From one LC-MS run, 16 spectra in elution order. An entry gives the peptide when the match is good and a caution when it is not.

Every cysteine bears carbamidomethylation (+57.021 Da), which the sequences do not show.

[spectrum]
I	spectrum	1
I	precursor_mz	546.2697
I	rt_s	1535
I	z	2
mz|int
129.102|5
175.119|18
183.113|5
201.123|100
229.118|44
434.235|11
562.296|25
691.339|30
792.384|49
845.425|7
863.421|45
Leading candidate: DLATEQTASR
How sure: 99%
Modifications: none | Chemical formula: C43H74N14O19 | Calculated mass: 1090.5255 Da | Matched intensity: 95% | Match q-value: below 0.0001 | Residues whose order the peaks leave open: D1-L2, T7-S9
Identified fragments:
175.119,y1
201.123,a2
229.118,b2
434.235,y4
562.296,y5
691.339,y6
792.384,y7
863.421,y8

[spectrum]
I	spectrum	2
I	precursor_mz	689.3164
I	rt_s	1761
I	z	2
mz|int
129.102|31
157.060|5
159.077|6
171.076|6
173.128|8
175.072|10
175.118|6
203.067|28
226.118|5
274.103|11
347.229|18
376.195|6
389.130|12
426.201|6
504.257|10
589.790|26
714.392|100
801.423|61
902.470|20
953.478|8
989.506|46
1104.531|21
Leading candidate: SDADSTSPLQNSR
How sure: 99%
Modifications: none | Chemical formula: C53H88N18O25 | Calculated mass: 1376.6168 Da | Matched intensity: 74% | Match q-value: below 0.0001 | Residues whose order the peaks leave open: S1-D2, P8-L9, N11-S12
Identified fragments:
175.072,a2
175.118,y1
203.067,b2
274.103,b3
376.195,y3
389.130,b4
504.257,y4
714.392,y6
801.423,y7
902.470,y8
989.506,y9
1104.531,y10

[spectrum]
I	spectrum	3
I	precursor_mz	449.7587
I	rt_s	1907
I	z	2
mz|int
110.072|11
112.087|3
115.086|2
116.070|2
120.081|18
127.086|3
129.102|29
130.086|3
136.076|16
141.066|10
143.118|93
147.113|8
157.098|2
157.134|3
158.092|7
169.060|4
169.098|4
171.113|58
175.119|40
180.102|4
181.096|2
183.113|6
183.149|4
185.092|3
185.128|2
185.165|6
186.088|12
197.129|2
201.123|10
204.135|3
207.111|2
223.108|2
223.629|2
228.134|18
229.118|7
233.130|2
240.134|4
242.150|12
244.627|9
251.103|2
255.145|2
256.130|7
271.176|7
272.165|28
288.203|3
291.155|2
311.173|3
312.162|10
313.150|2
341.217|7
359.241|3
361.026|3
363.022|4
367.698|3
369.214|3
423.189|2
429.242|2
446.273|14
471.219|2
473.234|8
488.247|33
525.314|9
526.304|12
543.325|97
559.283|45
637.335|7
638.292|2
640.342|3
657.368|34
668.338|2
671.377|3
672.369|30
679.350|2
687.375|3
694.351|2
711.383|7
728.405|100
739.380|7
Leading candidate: AVANPSAIR
How sure: 99%
Modifications: none | Chemical formula: C38H67N13O12 | Calculated mass: 897.5032 Da | Matched intensity: 60% | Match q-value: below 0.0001 | Residues whose order the peaks leave open: A1-V2
Identified fragments:
112.087,imm. R-NH3
143.118,a2
157.098,internal PS-CO
157.134,internal AI-CO
158.092,y1-NH3
171.113,b2
175.119,y1
185.092,internal PS
185.128,internal AI
186.088,internal AN
242.150,b3
256.130,internal PSA
271.176,y2-NH3
272.165,y5^2
288.203,y2
359.241,y3
369.214,internal PSAI
429.242,y4-NH3
446.273,y4
525.314,y5-H2O
526.304,y5-NH3
543.325,y5
640.342,y6-NH3
657.368,y6
711.383,y7-NH3
728.405,y7

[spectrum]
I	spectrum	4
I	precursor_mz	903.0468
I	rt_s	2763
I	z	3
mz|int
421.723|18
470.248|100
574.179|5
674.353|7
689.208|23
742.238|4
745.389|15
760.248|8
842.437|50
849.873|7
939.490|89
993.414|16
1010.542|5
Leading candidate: MYQGAGGEAGAPM[+15.9949]DDDDAPPAGSTGAGPK
How sure: 50%
Lower-ranked matches: M[+15.9949]YQGAGGEAGAPMDDDDAPPAGSTGAGPK (10%)
Localization is not certain.
Identified fragments (best match):
421.723,y10^2
470.248,y11^2
674.353,y8
745.389,y9
842.437,y10
939.490,y11
993.414,b11
1010.542,y12

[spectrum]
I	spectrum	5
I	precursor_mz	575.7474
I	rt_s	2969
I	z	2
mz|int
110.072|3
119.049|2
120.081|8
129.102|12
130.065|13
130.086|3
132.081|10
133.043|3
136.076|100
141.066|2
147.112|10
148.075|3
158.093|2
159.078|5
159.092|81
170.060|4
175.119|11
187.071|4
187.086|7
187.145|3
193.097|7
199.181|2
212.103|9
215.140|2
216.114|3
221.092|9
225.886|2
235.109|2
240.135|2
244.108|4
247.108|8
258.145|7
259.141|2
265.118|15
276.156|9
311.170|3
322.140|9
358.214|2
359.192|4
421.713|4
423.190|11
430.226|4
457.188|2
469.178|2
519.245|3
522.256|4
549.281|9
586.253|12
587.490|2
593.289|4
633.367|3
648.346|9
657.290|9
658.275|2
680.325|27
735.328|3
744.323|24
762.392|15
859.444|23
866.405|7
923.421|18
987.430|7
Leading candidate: YGWSAYM[+15.9949]EK
How sure: 99%
Modifications: oxidation on M7 | Chemical formula: C53H71N11O16S | Calculated mass: 1149.4801 Da | Matched intensity: 65% | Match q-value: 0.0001 | Residues whose order the peaks leave open: none
Identified fragments:
129.102,y1-H2O
130.086,y1-NH3
136.076,imm. Y
147.112,y1
159.092,imm. W
193.097,a2
216.114,internal GW-CO
221.092,b2
235.109,internal AY
244.108,internal GW
258.145,y2-H2O
276.156,y2
322.140,internal SAY
359.192,y3-CH4SO
423.190,y3
457.188,y7-NH3^2
469.178,internal SAYM[+15.9949]
522.256,y4-CH4SO
586.253,y4
593.289,y5-CH4SO
657.290,y5
680.325,y6-CH4SO
744.323,y6
866.405,y7-CH4SO
923.421,y8-CH4SO
987.430,y8

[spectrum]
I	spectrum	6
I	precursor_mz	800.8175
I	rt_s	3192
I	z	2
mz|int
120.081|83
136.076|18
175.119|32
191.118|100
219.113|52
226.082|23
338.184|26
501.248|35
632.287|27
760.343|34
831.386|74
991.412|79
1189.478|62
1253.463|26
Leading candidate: AFEDM[+15.9949]CAQMYYR
How sure: 99%
Modifications: oxidation on M5 | Chemical formula: C68H97N17O22S3 | Calculated mass: 1599.6156 Da | Matched intensity: 97% | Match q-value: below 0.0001 | Residues whose order the peaks leave open: A1-F2, D4-M5
Identified fragments:
120.081,imm. F
136.076,imm. Y
175.119,y1
191.118,a2
219.113,b2
338.184,y2
501.248,y3
632.287,y4
760.343,y5
831.386,y6
991.412,y7
1189.478,y9-CH4SO
1253.463,y9

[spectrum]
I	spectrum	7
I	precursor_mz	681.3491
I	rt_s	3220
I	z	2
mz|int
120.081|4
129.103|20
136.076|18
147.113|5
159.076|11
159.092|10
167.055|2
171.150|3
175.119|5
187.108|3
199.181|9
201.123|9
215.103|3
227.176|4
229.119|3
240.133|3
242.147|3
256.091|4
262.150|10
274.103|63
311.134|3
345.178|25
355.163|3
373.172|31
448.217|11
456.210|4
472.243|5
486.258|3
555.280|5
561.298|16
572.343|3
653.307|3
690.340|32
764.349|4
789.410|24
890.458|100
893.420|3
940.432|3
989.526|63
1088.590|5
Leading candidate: TGDVVTVEIGESR
How sure: 99%
Modifications: none | Chemical formula: C56H96N16O23 | Calculated mass: 1360.6834 Da | Matched intensity: 81% | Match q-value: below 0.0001 | Residues whose order the peaks leave open: T1-G2, G10-E11
Identified fragments:
159.076,b2
175.119,y1
187.108,internal DV-CO
201.123,internal VT
215.103,internal DV
229.119,internal VE
256.091,b3-H2O
262.150,y2
274.103,b3
345.178,a4
355.163,b4-H2O
373.172,b4
448.217,y4
472.243,b5
486.258,y9-H2O^2
555.280,b6-H2O
561.298,y5
690.340,y6
789.410,y7
890.458,y8
989.526,y9
1088.590,y10

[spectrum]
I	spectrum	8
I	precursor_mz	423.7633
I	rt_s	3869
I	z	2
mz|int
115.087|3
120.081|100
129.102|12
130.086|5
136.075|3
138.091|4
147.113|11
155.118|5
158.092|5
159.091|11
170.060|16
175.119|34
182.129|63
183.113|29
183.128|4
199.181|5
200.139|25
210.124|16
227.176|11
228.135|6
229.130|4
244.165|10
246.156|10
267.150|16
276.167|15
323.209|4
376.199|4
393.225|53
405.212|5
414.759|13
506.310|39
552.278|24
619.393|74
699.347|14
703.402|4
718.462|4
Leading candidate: QVLLFAR
How sure: 98%
Modifications: none | Chemical formula: C40H67N11O9 | Calculated mass: 845.5123 Da | Matched intensity: 62% | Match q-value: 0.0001 | Residues whose order the peaks leave open: none
Identified fragments:
120.081,imm. F
158.092,y1-NH3
175.119,y1
199.181,internal LL-CO
200.139,a2
210.124,b2-H2O
227.176,internal LL
228.135,b2
229.130,y2-NH3
246.156,y2
323.209,b3-H2O
376.199,y3-NH3
393.225,y3
414.759,prec-H2O^2
506.310,y4
619.393,y5
718.462,y6

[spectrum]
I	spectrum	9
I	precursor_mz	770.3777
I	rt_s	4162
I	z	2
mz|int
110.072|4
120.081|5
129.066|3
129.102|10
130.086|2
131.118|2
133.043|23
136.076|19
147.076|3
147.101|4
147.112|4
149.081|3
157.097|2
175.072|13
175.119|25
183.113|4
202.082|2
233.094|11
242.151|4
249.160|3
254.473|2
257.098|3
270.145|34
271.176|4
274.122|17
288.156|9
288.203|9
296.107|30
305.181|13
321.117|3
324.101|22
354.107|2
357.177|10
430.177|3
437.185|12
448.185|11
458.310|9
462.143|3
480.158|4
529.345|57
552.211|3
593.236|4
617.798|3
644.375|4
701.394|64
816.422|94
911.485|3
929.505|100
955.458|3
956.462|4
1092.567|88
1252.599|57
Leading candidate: SSICYIDGDAGILR
How sure: 99%
Modifications: only the fixed ones | Chemical formula: C65H106N18O23S | Calculated mass: 1538.7399 Da | Matched intensity: 88% | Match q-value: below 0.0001 | Residues whose order the peaks leave open: G11-I12
Identified fragments:
129.066,internal AG
133.043,imm. C(cam)
136.076,imm. Y
147.076,a2
175.072,b2
175.119,y1
242.151,internal AGI
270.145,b3-H2O
271.176,y2-NH3
274.122,internal IC
288.156,b3
288.203,y2
296.107,internal CY-CO
324.101,internal CY
357.177,internal DAGI
430.177,b4-H2O
437.185,internal ICY
448.185,b4
458.310,y4
529.345,y5
552.211,internal CYID
593.236,b5-H2O
617.798,y11-H2O^2
644.375,y6
701.394,y7
816.422,y8
929.505,y9
1092.567,y10
1252.599,y11

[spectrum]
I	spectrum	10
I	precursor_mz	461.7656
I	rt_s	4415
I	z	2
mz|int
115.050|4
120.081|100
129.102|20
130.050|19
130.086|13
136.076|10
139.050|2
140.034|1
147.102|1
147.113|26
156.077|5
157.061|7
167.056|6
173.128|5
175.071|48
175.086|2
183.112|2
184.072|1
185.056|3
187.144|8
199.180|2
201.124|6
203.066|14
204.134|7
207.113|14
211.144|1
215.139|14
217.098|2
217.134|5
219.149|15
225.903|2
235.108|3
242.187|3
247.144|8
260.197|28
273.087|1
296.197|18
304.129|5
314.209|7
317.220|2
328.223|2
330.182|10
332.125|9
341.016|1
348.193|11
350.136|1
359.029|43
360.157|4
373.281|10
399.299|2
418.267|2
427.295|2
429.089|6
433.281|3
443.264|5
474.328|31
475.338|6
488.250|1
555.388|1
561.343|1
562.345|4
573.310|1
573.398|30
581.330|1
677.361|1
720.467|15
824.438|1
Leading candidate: DSFVTLLK
How sure: 99%
Modifications: none | Chemical formula: C43H71N9O13 | Calculated mass: 921.5171 Da | Matched intensity: 74% | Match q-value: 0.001 | Residues whose order the peaks leave open: D1-S2
Identified fragments:
120.081,imm. F
129.102,y1-H2O
130.086,y1-NH3
147.113,y1
173.128,internal VT-CO
175.071,a2
183.112,internal VT-H2O
185.056,b2-H2O
187.144,internal TL-CO
201.124,internal VT
203.066,b2
207.113,internal SF-CO
215.139,internal TL
217.098,internal SF-H2O
219.149,internal FV-CO
235.108,internal SF
242.187,y2-H2O
247.144,internal FV
260.197,y2
296.197,internal VTL-H2O
314.209,internal VTL
328.223,internal TLL
330.182,internal FVT-H2O
332.125,b3-H2O
348.193,internal FVT
350.136,b3
373.281,y3
427.295,internal VTLL
474.328,y4
555.388,y5-H2O
573.398,y5
720.467,y6

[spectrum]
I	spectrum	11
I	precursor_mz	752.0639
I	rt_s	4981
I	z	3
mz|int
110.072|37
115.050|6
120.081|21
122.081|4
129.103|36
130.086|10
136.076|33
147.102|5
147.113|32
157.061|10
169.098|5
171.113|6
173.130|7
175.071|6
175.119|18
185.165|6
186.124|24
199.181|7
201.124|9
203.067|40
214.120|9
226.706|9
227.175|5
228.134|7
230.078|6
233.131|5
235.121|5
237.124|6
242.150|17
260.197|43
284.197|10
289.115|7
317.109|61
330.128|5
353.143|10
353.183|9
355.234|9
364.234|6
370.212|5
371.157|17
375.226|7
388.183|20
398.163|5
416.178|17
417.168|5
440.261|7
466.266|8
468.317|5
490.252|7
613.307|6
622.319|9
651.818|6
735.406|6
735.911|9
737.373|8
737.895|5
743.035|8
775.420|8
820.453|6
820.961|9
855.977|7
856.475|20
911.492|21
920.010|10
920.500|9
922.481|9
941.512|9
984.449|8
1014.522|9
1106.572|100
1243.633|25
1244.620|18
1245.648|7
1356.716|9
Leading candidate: SDNVQAAVLLHPSFVSVDDIK
How sure: 99%
Modifications: none | Chemical formula: C100H160N26O33 | Calculated mass: 2253.1641 Da | Matched intensity: 71% | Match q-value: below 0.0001 | Residues whose order the peaks leave open: S1-D2, A7-V8, V15-V17
Identified fragments:
110.072,imm. H
120.081,imm. F
129.103,y1-H2O
130.086,y1-NH3
147.113,y1
171.113,internal AV
175.071,a2
186.124,internal NV-CO
199.181,internal LL-CO
203.067,b2
214.120,internal NV
227.175,internal LL
228.134,internal VQ
230.078,internal DN
235.121,internal HP
242.150,internal AAV
260.197,y2
284.197,internal AVL
289.115,a3
317.109,b3
330.128,internal VDD
355.234,internal AAVL
364.234,internal LLH
370.212,internal VQAA
375.226,y3
388.183,a4
398.163,b4-H2O
416.178,b4
490.252,y4
622.319,y11^2
735.406,y13^2
735.911,y13^2+i
775.420,y7
820.453,y15^2
820.961,y15^2+i
855.977,y16^2
911.492,y17-NH3^2
920.010,y17^2
922.481,y8
1106.572,y10
1243.633,y11
1245.648,b12
1356.716,y12

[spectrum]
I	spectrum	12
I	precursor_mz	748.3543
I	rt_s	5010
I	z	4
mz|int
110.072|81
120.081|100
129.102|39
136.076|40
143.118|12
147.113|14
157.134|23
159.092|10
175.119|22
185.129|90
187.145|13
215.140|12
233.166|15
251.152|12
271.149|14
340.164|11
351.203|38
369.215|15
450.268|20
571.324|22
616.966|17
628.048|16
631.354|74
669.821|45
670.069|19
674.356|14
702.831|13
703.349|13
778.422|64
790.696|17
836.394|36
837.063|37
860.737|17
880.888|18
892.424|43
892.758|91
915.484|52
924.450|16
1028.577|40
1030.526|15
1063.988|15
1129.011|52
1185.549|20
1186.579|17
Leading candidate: IAMPAHLMYDGRDDNLFDHFSAVAQR
How sure: 90%
Modifications: none | Chemical formula: C131H196N38O39S2 | Calculated mass: 2989.3963 Da | Matched intensity: 65% | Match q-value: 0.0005 | Residues whose order the peaks leave open: I1-A2, P4-A5, M8-D10, G11-F17, S21-Q25
Identified fragments:
110.072,imm. H
120.081,imm. F
136.076,imm. Y
157.134,a2
175.119,y1
185.129,b2
251.152,internal HL
631.354,y6
669.821,b12-H2O^2
778.422,y7
790.696,y20^3
836.394,y21^3
892.424,y23^3
892.758,y23^3+i
915.484,y8
924.450,y16^2
1030.526,y9
1129.011,y19^2
1185.549,y20^2

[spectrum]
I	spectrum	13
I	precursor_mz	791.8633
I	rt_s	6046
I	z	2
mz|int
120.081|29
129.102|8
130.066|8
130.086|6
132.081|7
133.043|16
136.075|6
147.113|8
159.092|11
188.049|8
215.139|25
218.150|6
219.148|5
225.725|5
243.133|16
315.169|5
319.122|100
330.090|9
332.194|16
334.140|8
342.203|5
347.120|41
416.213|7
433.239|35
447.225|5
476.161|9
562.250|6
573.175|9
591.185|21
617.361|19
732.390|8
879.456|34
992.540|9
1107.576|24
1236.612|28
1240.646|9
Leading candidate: CWEDIFDAITNAK
How sure: 99%
Modifications: only the fixed ones | Chemical formula: C70H103N17O23S | Calculated mass: 1581.7133 Da | Matched intensity: 85% | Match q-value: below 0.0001 | Residues whose order the peaks leave open: C1-W2, A8-I9
Identified fragments:
120.081,imm. F
129.102,y1-H2O
130.086,y1-NH3
133.043,a1
147.113,y1
159.092,imm. W
215.139,internal IT
218.150,y2
315.169,y3-NH3
319.122,a2
332.194,y3
334.140,internal FDA
347.120,b2
416.213,y4-NH3
433.239,y4
447.225,internal IFDA
476.161,b3
573.175,b4-H2O
591.185,b4
617.361,y6
732.390,y7
879.456,y8
992.540,y9
1107.576,y10
1236.612,y11

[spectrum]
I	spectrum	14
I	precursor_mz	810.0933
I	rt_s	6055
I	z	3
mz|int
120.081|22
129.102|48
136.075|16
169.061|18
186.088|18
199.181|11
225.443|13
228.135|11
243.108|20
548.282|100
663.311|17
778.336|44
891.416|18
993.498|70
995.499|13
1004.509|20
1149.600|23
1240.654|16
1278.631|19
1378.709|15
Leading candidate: GESEGLLKLPTDIALLDDPEFR
How sure: 90%
Modifications: none | Chemical formula: C108H174N26O37 | Calculated mass: 2427.2533 Da | Matched intensity: 48% | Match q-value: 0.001 | Residues whose order the peaks leave open: G1-D12, I13-A14, P19-R22
Identified fragments:
120.081,imm. F
169.061,b2-H2O
548.282,y4
663.311,y5
778.336,y6
891.416,y7
1004.509,y8
1240.654,b12

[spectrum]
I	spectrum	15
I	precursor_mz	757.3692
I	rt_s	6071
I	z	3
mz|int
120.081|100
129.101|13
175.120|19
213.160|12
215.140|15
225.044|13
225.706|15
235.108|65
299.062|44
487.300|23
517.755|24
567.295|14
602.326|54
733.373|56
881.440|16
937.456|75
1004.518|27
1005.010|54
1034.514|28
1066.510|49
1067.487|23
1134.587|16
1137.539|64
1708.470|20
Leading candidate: DFGSIRPNFVAEGFMDALQR
How sure: 90%
Modifications: none | Chemical formula: C101H152N28O30S | Calculated mass: 2269.0950 Da | Matched intensity: 71% | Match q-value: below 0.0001 | Residues whose order the peaks leave open: D1-F2, G3-F9, G13-F14, A17-Q19
Identified fragments:
120.081,imm. F
175.120,y1
235.108,a2
487.300,y4
517.755,b9^2
567.295,b10^2
602.326,y5
733.373,y6
937.456,y8
1004.518,y18^2
1034.514,b9
1066.510,y9
1137.539,y10

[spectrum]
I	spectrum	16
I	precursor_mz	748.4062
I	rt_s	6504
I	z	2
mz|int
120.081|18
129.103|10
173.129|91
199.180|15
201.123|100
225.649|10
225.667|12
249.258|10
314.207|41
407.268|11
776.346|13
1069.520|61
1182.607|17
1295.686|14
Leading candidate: TVLLGFDDLDIFK
How sure: 90%
Modifications: none | Chemical formula: C71H110N14O21 | Calculated mass: 1494.7970 Da | Matched intensity: 86% | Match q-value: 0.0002 | Residues whose order the peaks leave open: T1-V2, G5-D10, I11-K13
Identified fragments:
120.081,imm. F
129.103,y1-H2O
173.129,a2
201.123,b2
314.207,b3
407.268,y3
1069.520,y9
1182.607,y10
1295.686,y11

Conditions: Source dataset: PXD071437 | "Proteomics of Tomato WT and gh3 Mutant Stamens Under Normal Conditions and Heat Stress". The sample originates from Solanum lycopersicum. Proteins were subjected to digestion with trypsin. Measurements were performed with Q Exactive as the instrument.